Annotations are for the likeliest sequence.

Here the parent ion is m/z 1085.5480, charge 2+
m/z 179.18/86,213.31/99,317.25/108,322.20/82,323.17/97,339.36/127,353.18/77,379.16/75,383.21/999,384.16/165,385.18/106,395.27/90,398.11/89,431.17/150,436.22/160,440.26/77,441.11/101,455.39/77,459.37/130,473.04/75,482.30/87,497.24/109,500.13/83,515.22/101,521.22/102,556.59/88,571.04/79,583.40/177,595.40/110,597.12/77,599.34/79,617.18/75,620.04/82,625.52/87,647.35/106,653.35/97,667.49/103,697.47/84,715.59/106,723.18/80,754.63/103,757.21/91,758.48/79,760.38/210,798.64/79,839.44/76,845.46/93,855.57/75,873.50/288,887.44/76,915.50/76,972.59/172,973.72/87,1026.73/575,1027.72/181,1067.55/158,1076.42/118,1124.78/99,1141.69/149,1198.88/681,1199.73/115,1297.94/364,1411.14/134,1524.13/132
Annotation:
- 317.25: y3
- 431.17: b4
- 500.13: b5-H2O
- 647.35: b6
- 715.59: y7
- 760.38: b7
- 798.64: y8-H2O
- 845.46: a8
- 855.57: b8-H2O
- 873.50: b8
- 972.59: b9
- 973.72: b9 iso1
- 1026.73: y10
- 1027.72: y10 iso1
- 1124.78: y11-NH3
- 1141.69: y11
- 1198.88: y12
- 1199.73: y12 iso1
- 1297.94: y13
- 1411.14: y14
- 1524.13: y15
Potential peptides:
#1 DGEESELLVGDPITGLLDAAR: 99%
Modified residues: none
Formula: C92H152N24O36
Calculated monoisotopic mass: 2169.0801 Da
Matched intensity: 44%
Bonds covered: 9 of 20
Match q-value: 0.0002
From protein: UspA domain-containing protein (DR_2363, Q9RRW9)
Organism: Deinococcus radiodurans
Precursor neutral mass: 2169.081 Da

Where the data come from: Protease: trypsin. Fragmentation was carried out by HCD. Fragments were measured at unit resolution, so match them within 0.5 m/z.